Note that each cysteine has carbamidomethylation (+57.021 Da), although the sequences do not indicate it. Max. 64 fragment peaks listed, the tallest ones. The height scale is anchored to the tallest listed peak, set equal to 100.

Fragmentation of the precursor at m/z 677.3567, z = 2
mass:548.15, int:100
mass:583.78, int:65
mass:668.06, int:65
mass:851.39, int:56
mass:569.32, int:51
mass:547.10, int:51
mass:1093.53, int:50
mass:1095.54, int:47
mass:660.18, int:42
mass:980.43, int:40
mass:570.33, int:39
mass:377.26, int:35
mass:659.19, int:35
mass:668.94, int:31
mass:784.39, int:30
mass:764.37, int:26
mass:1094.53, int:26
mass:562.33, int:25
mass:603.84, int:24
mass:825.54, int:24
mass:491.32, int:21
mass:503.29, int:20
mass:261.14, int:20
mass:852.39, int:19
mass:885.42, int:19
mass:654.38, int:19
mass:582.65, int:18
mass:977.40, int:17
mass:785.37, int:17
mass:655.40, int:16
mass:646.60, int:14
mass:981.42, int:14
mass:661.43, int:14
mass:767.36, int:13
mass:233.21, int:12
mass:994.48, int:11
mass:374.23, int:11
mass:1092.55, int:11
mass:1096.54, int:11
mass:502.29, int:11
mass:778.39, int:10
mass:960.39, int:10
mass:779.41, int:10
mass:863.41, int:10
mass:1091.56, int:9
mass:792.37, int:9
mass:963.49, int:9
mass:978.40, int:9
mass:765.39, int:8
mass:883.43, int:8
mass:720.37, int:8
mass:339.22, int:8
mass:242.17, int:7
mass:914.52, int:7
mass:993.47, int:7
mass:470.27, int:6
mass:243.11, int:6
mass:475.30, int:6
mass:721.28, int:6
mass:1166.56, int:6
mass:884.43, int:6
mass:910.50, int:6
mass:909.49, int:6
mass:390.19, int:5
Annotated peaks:
377.26 y3 +PVR[Label:13C(6)]
491.32 y4 +N
562.33 y5 +A
339.22 y6++ +D
764.37 y7 +S
851.39 y8 +S
980.43 y9 +E
1093.53 y10 +L
261.14 b2 +LF
374.23 b3 +L
503.29 b4 +E
792.37 b7 +SSD
863.41 b8 +A
977.40 b9 +N
960.39 b9-NH3
233.21 a2
475.30 a4
668.06 prec-H2O++
765.39 y7 iso1
852.39 y8 iso1
978.40 b9 iso1
981.42 y9 iso1
1094.53 y10 iso1
Leading candidate: LFLESSDANPVR[Label:13C(6)] - 99%
Calculated mass: 1352.7032 Da; Explained intensity: 38%; Backbone bonds with an ion: 8 of 11; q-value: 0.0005; Protein: Midasin (MDN1, Q9NU22); Species: Homo sapiens; Observed mass: 1352.699 Da; Order not shown by the fragments: L1-F2, P10-R12

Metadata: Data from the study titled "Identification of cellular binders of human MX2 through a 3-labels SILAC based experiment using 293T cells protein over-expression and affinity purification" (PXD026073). This sample is of Homo sapiens origin. The study searches for cellular proteins that bind the interferon-induced antiviral protein MX2 in human 293T cells. Tagged MX2, MX1, the MX2 R11-13A mutant, GFP or GFP fused to the MX2 amino-terminal domain, or empty vector were over-expressed in cells labelled by 3-plex SILAC, affinity purified, pooled and compared by binding protein ratios. Experimental condition: strain: 293T; material: cell lysate; extract: streptavidin affinity purification. Peptides were produced with trypsin as the protease. These spectra were measured on LTQ Orbitrap Velos. Fragment tolerance: 0.5 m/z.